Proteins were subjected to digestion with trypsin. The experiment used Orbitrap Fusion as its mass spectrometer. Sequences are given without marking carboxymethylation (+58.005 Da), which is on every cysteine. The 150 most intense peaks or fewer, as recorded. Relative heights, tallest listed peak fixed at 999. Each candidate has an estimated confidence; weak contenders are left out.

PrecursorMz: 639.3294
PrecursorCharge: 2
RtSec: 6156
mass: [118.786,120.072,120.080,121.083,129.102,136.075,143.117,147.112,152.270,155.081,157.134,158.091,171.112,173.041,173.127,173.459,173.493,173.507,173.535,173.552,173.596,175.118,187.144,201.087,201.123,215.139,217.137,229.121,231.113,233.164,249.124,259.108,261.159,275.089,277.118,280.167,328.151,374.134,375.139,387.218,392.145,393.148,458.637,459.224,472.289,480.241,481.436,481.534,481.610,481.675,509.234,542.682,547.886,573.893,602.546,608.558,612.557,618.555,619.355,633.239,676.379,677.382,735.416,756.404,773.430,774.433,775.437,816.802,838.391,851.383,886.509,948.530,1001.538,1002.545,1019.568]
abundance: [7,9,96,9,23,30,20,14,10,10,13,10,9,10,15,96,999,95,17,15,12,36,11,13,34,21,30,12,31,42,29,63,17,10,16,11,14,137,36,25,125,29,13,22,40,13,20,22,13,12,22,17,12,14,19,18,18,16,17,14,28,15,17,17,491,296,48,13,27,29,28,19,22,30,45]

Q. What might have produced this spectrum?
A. EFDIPGFPTVR
Match confidence: 99%
Close rivals: none found

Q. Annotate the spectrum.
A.
120.080 → Imm-F
121.083 → Imm-F 13C
158.091 → y1-NH3
175.118 → y1
249.124 → a2
259.108 → b2-H2O
277.118 → b2
374.134 → b3-H2O
375.139 → b3-H2O 13C
387.218 → y7++
392.145 → b3
393.148 → b3 13C
472.289 → y4
619.355 → y5
676.379 → y6
677.382 → y6 13C
756.404 → y7-NH3
773.430 → y7
774.433 → y7 13C
775.437 → y7 13C2
886.509 → y8
1001.538 → y9

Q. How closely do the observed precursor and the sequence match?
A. Referenced to the computed m/z of 639.3299, the error is -0.7 ppm.

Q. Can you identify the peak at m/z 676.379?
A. m/z 676.379 represents y6, namely the last 6 residues (GFPTVR), charge 1+.